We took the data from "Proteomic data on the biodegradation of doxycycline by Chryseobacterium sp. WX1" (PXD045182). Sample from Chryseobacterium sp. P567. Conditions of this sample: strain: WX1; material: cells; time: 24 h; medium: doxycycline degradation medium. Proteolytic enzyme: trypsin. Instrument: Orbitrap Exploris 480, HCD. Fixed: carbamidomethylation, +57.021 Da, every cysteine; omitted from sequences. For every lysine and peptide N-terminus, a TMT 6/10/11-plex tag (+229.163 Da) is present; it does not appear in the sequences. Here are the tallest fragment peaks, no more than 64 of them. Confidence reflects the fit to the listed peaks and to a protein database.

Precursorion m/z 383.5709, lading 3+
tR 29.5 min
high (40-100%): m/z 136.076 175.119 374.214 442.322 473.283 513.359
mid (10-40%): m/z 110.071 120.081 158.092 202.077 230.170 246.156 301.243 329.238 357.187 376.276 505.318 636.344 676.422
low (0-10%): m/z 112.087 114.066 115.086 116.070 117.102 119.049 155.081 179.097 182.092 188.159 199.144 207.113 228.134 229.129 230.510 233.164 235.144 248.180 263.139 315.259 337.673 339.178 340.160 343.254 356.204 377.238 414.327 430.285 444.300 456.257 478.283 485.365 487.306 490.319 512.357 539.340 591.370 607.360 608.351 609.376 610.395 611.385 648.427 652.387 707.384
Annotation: 112.087 Imm-R-NH3; 136.076 Imm-Y; 158.092 y1-NH3+; 175.119 y1+; 179.097 y3-NH3++; 228.134 int VQ; 229.129 y2-NH3+; 230.170 tag ion; 235.144 int YV-CO; 246.156 y2+; 263.139 int YV; 301.243 a1+; 329.238 b1+; 356.204 y3-H2O+; 357.187 y3-NH3+; 374.214 y3+; 414.327 a2+; 442.322 b2+; 456.257 y4-NH3+; 473.283 y4+; 485.365 a3+; 513.359 b3+; 636.344 y5+; 648.427 a4+; 676.422 b4+; 707.384 y6+
Plausible peptides:
1. VLAYVQAR | 99%
Modified residues: only the fixed ones | Formula: C50[13C]4H90N13[15N]O13 | Calculated mass: 1147.6916 Da | Share of listed intensity explained: 74% | Cleavages seen: 7 of 7 | Source protein: TonB-dependent receptor (EU348_19675, A0A411DSE0) | Precursor neutral mass: 1147.691 Da | Order taken from the database: none